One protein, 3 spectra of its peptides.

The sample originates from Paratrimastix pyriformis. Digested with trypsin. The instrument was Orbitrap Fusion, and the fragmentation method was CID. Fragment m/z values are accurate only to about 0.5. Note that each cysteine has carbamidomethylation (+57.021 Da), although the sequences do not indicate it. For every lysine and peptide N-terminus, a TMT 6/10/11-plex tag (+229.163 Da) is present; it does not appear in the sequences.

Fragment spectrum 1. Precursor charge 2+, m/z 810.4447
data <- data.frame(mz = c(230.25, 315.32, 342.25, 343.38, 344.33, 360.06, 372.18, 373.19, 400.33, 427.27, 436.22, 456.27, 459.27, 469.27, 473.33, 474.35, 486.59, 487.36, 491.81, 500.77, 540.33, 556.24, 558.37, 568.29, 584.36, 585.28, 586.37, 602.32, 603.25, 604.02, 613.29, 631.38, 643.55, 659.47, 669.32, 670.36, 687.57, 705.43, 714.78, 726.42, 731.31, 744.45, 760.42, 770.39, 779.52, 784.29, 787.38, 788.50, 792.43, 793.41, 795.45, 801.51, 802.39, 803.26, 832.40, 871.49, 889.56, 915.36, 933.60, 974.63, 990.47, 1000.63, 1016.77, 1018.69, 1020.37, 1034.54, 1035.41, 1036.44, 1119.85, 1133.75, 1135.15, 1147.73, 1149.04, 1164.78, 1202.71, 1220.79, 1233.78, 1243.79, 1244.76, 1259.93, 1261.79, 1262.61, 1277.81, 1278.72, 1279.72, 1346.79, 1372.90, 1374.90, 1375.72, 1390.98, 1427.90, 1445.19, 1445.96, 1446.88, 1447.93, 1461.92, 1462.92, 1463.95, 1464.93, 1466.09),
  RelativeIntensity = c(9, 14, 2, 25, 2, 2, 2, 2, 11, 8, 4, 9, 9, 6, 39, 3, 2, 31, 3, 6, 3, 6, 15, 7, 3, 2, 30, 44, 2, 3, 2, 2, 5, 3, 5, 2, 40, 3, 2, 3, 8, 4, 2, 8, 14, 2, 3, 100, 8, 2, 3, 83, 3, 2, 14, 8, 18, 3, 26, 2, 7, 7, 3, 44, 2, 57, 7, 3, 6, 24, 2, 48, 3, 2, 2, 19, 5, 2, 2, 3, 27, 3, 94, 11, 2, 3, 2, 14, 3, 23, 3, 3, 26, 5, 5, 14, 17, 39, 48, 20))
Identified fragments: 315.32 [a(1)]; 343.38 [b(1)]; 400.33 [b(2)]; 456.27 [y(4)-NH3]; 459.27 [a(3)]; 469.27 [b(3)-H2O]; 473.33 [y(4)]; 474.35 [y(4) isotope]; 487.36 [b(3)]; 558.37 [a(4) or y(10)-H2O^2]; 584.36 [y(5)-H2O]; 586.37 [b(4)]; 602.32 [y(5)]; 603.25 [y(5) isotope]; 659.47 [a(5)]; 687.57 [b(5)]; 770.39 [b(6)-H2O]; 788.50 [b(6)]; 801.51 [p-H2O^2]; 832.40 [y(7)]; 871.49 [b(7)-H2O]; 889.56 [b(7)]; 933.60 [y(8)]; 1000.63 [b(8)-H2O]; 1016.77 [y(9)-H2O]; 1018.69 [b(8)]; 1034.54 [y(9)]; 1035.41 [y(9) isotope]; 1133.75 [y(10)]; 1147.73 [b(9)]; 1202.71 [y(11)-H2O]; 1220.79 [y(11)]; 1233.78 [a(10)]; 1243.79 [b(10)-H2O]; 1244.76 [b(10)-NH3]; 1261.79 [b(10)]; 1262.61 [b(10) isotope]; 1277.81 [y(12)]; 1278.72 [y(12) isotope]; 1374.90 [b(11)]; 1375.72 [b(11) isotope]; 1427.90 [b(12)-H2O]; 1445.96 [b(12)]; 1446.88 [b(12) isotope]
Call: LGSVTTTEENIAR (confident, 99%)

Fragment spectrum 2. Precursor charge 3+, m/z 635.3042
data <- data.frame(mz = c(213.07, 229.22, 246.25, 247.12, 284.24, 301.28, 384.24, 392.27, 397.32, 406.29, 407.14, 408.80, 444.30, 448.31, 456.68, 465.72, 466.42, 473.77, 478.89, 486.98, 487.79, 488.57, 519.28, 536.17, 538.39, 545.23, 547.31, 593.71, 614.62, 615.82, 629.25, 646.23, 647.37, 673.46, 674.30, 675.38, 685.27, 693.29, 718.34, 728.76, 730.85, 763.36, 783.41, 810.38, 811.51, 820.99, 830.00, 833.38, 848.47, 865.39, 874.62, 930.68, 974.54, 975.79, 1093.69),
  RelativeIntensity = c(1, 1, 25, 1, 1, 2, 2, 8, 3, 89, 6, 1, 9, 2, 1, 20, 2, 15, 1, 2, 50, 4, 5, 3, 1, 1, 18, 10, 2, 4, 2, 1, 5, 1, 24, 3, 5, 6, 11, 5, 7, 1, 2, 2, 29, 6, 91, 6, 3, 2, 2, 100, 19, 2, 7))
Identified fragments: 246.25 [y(2)]; 406.29 [b(5)^2]; 444.30 [b(2)]; 448.31 [y(4)]; 465.72 [y(9)^2]; 487.79 [b(6)^2 or y(13)^3]; 519.28 [y(5)]; 536.17 [b(7)^2]; 547.31 [y(10)^2]; 593.71 [b(8)^2]; 615.82 [y(11)^2]; 647.37 [y(6)]; 674.30 [b(4)]; 675.38 [b(4) isotope]; 693.29 [b(10)^2]; 718.34 [y(7)]; 728.76 [b(11)^2]; 730.85 [y(13)^2]; 811.51 [b(5)]; 820.99 [b(13)-H2O^2]; 830.00 [b(13)^2]; 833.38 [y(8)]; 974.54 [b(6)]
Call: VDTEHYPDAQASDAR (confident, 99%)

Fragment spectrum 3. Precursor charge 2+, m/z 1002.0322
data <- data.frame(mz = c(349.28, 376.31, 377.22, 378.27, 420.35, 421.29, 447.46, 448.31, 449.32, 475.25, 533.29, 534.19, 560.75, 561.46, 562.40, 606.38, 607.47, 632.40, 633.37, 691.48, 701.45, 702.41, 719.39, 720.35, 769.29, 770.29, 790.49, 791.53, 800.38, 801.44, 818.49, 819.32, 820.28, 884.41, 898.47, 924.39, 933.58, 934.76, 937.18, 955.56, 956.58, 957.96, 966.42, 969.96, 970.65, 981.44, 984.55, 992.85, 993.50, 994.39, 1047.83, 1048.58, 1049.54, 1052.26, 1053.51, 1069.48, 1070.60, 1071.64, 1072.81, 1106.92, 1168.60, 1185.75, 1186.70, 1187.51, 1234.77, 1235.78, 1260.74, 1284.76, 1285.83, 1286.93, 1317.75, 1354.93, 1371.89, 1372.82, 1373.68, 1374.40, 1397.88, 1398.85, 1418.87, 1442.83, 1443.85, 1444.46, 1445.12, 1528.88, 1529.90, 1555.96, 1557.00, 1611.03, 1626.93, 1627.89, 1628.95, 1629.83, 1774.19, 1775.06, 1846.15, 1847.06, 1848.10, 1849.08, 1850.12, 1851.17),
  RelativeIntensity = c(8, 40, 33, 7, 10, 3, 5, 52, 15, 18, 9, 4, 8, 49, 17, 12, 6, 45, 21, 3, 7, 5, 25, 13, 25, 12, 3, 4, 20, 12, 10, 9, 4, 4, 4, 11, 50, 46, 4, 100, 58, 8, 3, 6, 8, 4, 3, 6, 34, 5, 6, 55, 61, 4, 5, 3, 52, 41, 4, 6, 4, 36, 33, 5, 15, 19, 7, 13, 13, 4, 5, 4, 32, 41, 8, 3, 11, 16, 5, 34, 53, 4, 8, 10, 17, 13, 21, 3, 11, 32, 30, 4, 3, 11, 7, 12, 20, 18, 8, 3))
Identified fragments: 349.28 [a(1)]; 376.31 [y(1)]; 420.35 [a(2)]; 448.31 [b(2)]; 449.32 [b(2) isotope]; 475.25 [y(2)]; 533.29 [a(3)]; 561.46 [b(3)]; 562.40 [b(3) isotope]; 606.38 [y(3)]; 607.47 [y(3) isotope]; 632.40 [b(4)]; 633.37 [b(4) isotope]; 691.48 [a(5)]; 701.45 [b(5)-H2O]; 719.39 [b(5)]; 720.35 [b(5) isotope]; 769.29 [y(4) or y(12)-H2O^2]; 790.49 [a(6)]; 800.38 [b(6)-H2O]; 801.44 [b(6)-H2O isotope]; 818.49 [b(6)]; 898.47 [y(5)]; 933.58 [b(7)]; 955.56 [y(6)]; 956.58 [y(6) isotope]; 993.50 [p-H2O^2]; 1048.58 [b(8)]; 1053.51 [y(7)-NH3]; 1070.60 [y(7)]; 1071.64 [y(7) isotope]; 1168.60 [y(8)-NH3]; 1185.75 [y(8)]; 1186.70 [y(8) isotope]; 1234.77 [b(10)]; 1284.76 [y(9)]; 1285.83 [y(9) isotope]; 1371.89 [y(10)]; 1397.88 [b(11)]; 1442.83 [y(11)]; 1528.88 [b(12)]; 1555.96 [y(12)]; 1626.93 [y(13)]; 1627.89 [b(13)]; 1628.95 [b(13) isotope]
Call: FAIASVDDGEYMVK (confident, 99%)

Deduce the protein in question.
Histidinol-phosphate aminotransferase (PAPYR_5272, A0ABQ8UK18).

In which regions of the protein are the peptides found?
VDTEHYPDAQASDAR (51-65), LGSVTTTEENIAR (212-224), FAIASVDDGEYMVK (241-254).

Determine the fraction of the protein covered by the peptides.
11% (42 of 370 residues).